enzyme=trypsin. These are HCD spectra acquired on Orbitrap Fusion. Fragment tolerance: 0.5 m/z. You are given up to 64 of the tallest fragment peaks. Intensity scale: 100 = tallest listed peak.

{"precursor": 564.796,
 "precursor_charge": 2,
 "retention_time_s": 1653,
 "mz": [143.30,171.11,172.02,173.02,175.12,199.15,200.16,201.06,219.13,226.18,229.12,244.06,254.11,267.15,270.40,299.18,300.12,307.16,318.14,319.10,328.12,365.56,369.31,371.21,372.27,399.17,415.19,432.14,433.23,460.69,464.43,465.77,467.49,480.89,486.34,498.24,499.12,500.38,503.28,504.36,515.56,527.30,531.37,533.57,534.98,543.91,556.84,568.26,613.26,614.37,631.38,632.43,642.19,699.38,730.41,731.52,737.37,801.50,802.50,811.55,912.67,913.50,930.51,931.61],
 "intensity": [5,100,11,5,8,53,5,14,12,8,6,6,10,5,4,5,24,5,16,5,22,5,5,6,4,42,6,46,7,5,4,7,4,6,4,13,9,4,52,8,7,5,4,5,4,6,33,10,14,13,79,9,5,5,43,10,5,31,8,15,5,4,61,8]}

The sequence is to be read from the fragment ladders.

The 2+ precursor ion, m/z 564.796, has neutral mass 1127.577 Da.

y ions, from the C-terminus, starting at water plus a proton (19.018):
y1 175.12: +156.10 = R
y3 432.14: +257.02 = possibly A + W, or C(+57.02) + P, or E + K/Q, or R + T (order not shown)
y4 503.28: +71.14 = A
y5 631.38: +128.10 = K/Q
y6 730.41: +99.03 = V
y7 801.50: +71.09 = A
y8 930.51: +129.01 = E
What is left from the last y ion to MH+: 198.07 = possibly P + T, or V + V (order not shown)

b fragments, read from the N-terminus, starting with one proton (1.007):
b2 199.15: +198.14 = possibly P + T, or V + V (order not shown)
b3 328.12: +128.97 = E
b4 399.17: +71.05 = A
b5 498.24: +99.07 = V

Sequence with mass gaps: [gap 198.14]EAV(K/Q)A[gap 257.02]R.

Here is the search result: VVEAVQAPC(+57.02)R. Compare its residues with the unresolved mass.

- VV: calculated 198.137, observed 198.14
- PC(+57.02): calculated 257.083, observed 257.02
Its calculated mass is 1127.576 Da, and the precursor gives 1127.577.

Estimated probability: 99%
Annotated peaks: 171.11 = a(2) | 631.38 = y(5) | 930.51 = y(8) | 199.15 = b(2) | 503.28 = y(4) | 432.14 = y(3) | 730.41 = y(6) | 399.17 = b(4) | 801.50 = y(7) | 300.12 = a(3) | 328.12 = b(3) | 318.14 = y(2)-NH3 | 613.26 = y(5)-H2O | 498.24 = b(5) | 731.52 = y(6) M+1 | 632.43 = y(5) M+1 | 802.50 = y(7) M+1 | 931.61 = y(8) M+1 | 504.36 = y(4) M+1 | 175.12 = y(1) | 433.23 = y(3) M+1 | 465.77 = y(8)++ | 415.19 = y(3)-NH3 | 371.21 = a(4)